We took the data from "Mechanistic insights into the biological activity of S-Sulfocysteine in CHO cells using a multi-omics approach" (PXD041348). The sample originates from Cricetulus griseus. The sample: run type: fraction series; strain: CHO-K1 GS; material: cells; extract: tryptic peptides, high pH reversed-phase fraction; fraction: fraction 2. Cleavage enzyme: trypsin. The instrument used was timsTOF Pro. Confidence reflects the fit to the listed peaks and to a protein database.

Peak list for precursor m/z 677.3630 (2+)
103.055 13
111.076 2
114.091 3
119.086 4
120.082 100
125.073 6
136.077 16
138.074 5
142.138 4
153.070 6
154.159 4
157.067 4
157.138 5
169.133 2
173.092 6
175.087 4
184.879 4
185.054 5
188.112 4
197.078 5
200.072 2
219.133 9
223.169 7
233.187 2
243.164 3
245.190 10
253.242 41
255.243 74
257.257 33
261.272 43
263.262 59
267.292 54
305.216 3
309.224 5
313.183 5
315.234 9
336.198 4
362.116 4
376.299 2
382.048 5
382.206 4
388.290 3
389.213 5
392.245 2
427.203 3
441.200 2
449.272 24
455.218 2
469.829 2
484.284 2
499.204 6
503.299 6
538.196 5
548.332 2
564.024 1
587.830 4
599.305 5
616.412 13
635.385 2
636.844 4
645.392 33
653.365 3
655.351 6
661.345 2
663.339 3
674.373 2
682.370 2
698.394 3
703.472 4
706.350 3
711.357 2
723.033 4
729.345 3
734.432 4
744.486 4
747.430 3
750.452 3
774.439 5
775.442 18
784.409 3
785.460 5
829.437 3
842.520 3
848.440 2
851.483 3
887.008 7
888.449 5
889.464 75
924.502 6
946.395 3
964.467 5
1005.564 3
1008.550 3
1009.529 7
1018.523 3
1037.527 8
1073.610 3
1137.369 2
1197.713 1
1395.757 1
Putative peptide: (+304.21)-SGPVEDFVSL (prob. 0.95)
Bonds covered: 6 of 9 | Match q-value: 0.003 | Measured neutral mass: 1352.711 Da | Specificity: one end was not made by the enzyme | Residues the ladder does not order: P3-V4, F7-V8, S9-L10
Peak annotations:
| m/z | ion |
|---|---|
| 219.133 | y2 |
| 392.245 | b1 |
| 449.272 | b2 |
| 645.392 | b4 |
| 774.439 | b5 |
| 889.464 | b6 |
| 114.091 | y1-H2O |
| 1018.523 | b7-H2O |
| 441.200 | internal PVED |
| 120.082 | imm(F) |
| 305.216 | tag ion |